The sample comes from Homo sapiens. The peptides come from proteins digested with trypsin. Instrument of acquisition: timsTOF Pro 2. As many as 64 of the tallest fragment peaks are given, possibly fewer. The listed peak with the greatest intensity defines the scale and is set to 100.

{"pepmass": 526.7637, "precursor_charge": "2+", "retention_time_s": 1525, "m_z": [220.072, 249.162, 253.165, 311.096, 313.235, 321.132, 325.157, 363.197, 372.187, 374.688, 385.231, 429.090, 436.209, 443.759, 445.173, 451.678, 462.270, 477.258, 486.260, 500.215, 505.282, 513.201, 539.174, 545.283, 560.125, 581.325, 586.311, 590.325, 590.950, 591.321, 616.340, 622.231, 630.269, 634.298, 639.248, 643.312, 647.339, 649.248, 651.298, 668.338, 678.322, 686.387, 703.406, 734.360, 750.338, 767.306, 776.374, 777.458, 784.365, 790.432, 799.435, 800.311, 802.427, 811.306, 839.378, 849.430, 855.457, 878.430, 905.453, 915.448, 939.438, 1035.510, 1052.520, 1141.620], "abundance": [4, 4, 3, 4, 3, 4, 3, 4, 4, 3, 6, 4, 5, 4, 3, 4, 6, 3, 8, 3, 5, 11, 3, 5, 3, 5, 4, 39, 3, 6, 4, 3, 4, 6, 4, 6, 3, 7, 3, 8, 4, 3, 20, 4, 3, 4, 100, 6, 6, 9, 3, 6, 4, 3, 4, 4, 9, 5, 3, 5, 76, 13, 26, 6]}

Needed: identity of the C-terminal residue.
Arginine, written R.

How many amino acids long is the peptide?
Number of residues: 10.

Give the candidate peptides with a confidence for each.
  M(ox)DSLGAVSTR: 0.90

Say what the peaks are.
363.197 -> y3, 462.270 -> y4, 590.325 -> y6, 703.406 -> y7, 790.432 -> y8, 905.453 -> y9, 686.387 -> y7-NH3, 445.173 -> b4-H2O

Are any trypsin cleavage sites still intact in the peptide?
Zero missed sites.